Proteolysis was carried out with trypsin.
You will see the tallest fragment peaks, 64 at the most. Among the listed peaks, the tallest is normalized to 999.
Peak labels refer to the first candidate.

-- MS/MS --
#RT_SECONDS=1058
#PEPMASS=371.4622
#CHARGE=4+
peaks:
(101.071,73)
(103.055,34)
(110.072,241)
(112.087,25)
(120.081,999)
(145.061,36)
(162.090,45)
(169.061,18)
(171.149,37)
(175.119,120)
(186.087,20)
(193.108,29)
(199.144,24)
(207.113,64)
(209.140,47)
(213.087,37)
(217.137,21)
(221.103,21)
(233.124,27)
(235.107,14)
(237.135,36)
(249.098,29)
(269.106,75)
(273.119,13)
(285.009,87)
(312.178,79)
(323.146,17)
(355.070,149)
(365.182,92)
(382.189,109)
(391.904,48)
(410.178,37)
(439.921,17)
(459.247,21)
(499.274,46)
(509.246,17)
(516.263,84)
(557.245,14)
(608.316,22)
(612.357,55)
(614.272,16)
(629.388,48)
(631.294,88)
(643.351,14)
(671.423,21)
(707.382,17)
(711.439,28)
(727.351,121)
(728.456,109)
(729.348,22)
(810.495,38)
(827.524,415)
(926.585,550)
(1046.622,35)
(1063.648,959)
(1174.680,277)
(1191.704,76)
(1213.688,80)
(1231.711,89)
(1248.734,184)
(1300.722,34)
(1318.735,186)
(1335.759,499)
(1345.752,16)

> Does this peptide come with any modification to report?
Nope.

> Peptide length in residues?
The peptide is 13 residues long.

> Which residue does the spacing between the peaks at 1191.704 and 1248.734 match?
Peak-to-peak difference 57.030; matches glycine (G), residue mass 57.021.

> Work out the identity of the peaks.
175.119 is y1 +R; 629.388 is y5; 728.456 is y6 +V; 827.524 is y7 +V; 926.585 is y8 +V; 1063.648 is y9 +H; 1191.704 is y10 +Q; 1248.734 is y11 +G; 1335.759 is y12 +S; 235.107 is b2 +FS; 557.245 is b5 +GQH; 499.274 is y4-NH3; 612.357 is y5-NH3; 711.439 is y6-NH3; 810.495 is y7-NH3; 1046.622 is y9-NH3; 1174.680 is y10-NH3; 1231.711 is y11-NH3; 1318.735 is y12-NH3; 207.113 is a2; 145.061 is int(SG); 171.149 is int(VV-CO); 186.087 is int(GQ); 199.144 is int(VV); 209.140 is int(HV-CO); 237.135 is int(HV); 273.119 is int(SGQ); 323.146 is int(GQH); 410.178 is int(SGQH); 101.071 is imm(Q); 110.072 is imm(H); 112.087 is imm(R-NH3); 120.081 is imm(F)

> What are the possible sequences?
FSGQHVVVIANRR, probability 99%

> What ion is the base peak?
You are looking at imm(F) at m/z 120.081, which corresponds to the immonium ion of phenylalanine.

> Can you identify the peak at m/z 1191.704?
The peak at m/z 1191.704 is y10: the last 10 residues (QHVVVIANRR), charge 1+.

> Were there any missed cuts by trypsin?
1 skipped, after R12.

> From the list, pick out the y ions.
y1, y5, y6, y7, y8, y9, y10, y11 and y12.